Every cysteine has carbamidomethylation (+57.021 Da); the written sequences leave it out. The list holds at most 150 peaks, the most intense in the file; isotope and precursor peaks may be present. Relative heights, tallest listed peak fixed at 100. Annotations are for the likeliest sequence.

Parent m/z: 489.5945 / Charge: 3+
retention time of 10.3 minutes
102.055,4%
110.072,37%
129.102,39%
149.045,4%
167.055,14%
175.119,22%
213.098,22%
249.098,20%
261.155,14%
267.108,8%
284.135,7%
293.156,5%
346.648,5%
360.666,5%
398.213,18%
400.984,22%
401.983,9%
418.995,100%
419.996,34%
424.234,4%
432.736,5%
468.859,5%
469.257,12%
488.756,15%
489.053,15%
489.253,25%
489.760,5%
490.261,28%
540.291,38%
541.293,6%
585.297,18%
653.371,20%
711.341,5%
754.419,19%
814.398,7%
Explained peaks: Imm-E (102.055) | Imm-H (110.072) | y1-H2O (129.102) | y3 (261.155) | y4 (398.213) | y9-H2O²⁺ (432.736) | y6 (540.291) | y6 M+1 (541.293) | b6 (585.297) | y7 (653.371) | y8 (754.419) | b8 (814.398)
Best match: KNAAAEQTLAAHGGK
Estimated probability: 0.99
PTMs: none
Chemical formula: C61H103N21O21
Precursor error: -1.4 ppm
Measured neutral mass: 1465.762 Da
Order taken from the database: K1-E6, G13-K15

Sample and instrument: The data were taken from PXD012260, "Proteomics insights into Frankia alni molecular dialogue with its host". The material is from Frankia alni ACN14a. Sample details: strain: ACN14a. Enzyme used for proteolysis: trypsin. The instrument used was Q Exactive.